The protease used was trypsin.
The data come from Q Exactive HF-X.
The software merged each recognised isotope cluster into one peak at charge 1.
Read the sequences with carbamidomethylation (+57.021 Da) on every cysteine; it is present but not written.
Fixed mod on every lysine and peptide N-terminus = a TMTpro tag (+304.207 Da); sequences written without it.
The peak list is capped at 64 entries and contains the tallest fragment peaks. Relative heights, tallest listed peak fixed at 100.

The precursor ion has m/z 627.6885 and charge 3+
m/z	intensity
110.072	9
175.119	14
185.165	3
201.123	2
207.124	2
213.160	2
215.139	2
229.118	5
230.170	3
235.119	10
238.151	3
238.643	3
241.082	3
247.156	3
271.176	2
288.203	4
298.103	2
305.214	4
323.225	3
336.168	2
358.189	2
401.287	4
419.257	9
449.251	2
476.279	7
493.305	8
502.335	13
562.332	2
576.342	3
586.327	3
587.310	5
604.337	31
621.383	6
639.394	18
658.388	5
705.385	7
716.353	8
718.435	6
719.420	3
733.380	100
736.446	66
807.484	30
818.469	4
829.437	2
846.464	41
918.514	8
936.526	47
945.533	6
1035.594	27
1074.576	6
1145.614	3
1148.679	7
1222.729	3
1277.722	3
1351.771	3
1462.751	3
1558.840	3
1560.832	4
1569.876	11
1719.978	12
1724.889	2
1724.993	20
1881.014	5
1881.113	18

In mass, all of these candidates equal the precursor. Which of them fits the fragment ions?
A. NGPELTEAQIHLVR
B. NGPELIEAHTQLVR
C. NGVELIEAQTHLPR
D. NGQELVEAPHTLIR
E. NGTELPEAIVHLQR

D; NGQELVEAPHTLIR.

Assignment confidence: 0.99
Ion assignments: {"110.072": "imm H", "175.119": "y1", "185.165": "internal-LV-CO", "201.123": "internal-VE-CO", "207.124": "internal-PH-CO", "213.160": "internal-LV", "215.139": "internal-TL", "229.118": "internal-VE", "235.119": "internal-PH", "271.176": "y2-NH3", "288.203": "y2", "305.214": "intact tag", "336.168": "internal-PHT", "401.287": "y3", "419.257": "b1", "449.251": "internal-PHTL", "476.279": "b2", "502.335": "y4", "562.332": "internal-PHTLI", "576.342": "a3", "586.327": "b3-H2O", "587.310": "b3-NH3", "604.337": "b3", "621.383": "y5-H2O", "639.394": "y5", "705.385": "a4", "716.353": "b4-NH3", "718.435": "y6-H2O", "719.420": "y6-NH3", "733.380": "b4", "736.446": "y6", "807.484": "y7", "818.469": "a5", "829.437": "b5-NH3", "846.464": "b5", "918.514": "y8-H2O", "936.526": "y8", "945.533": "b6", "1035.594": "y9", "1074.576": "b7", "1145.614": "b8", "1148.679": "y10", "1277.722": "y11", "1462.751": "b11-H2O"}